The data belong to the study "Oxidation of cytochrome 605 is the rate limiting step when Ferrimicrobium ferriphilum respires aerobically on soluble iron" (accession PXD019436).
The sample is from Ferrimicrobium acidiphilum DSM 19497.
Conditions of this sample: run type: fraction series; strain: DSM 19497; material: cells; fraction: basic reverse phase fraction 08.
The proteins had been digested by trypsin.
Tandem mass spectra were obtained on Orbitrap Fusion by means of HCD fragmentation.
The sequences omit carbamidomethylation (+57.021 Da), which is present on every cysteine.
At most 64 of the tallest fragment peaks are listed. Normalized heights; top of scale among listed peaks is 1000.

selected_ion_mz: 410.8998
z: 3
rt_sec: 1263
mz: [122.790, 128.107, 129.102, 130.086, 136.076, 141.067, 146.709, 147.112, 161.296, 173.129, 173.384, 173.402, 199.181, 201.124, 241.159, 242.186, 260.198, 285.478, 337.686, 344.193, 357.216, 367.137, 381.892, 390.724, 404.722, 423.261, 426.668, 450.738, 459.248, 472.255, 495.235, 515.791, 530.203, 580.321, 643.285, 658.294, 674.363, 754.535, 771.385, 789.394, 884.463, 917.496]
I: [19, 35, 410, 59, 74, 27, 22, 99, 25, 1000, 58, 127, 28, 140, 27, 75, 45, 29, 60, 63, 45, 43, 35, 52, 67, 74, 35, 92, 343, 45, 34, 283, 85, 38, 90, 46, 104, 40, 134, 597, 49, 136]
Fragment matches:
m/z 147.112: y(1) +K
m/z 260.198: y(2) +L
m/z 423.261: y(3) +Y
m/z 674.363: y(6) +GGH
m/z 337.686: y(6)^2
m/z 789.394: y(7) +D
m/z 917.496: y(8) +K
m/z 459.248: y(8)^2
m/z 515.791: y(9)^2 +I
m/z 344.193: y(9)^3
m/z 381.892: y(10)^3 +I
m/z 201.124: b(2) +SI
m/z 404.722: b(8)^2
m/z 129.102: y(1)-18
m/z 130.086: y(1)-17
m/z 242.186: y(2)-18
m/z 771.385: y(7)-18
m/z 450.738: y(8)-17^2
m/z 173.129: a(2)
m/z 357.216: internal IKD
m/z 367.137: internal DGGH
m/z 136.076: immonium Y
Top hit: SIIKDGGHYLK
ID confidence: 0.99
Modifications: none
Error: +0.6 ppm
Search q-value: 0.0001
Protein: Glutathione import ATP-binding protein GsiA (gsiA2, A0A0D8FYC1)
Species: Ferrimicrobium acidiphilum
Observed mass: 1229.678 Da
Stretches of unproven order: G6-H8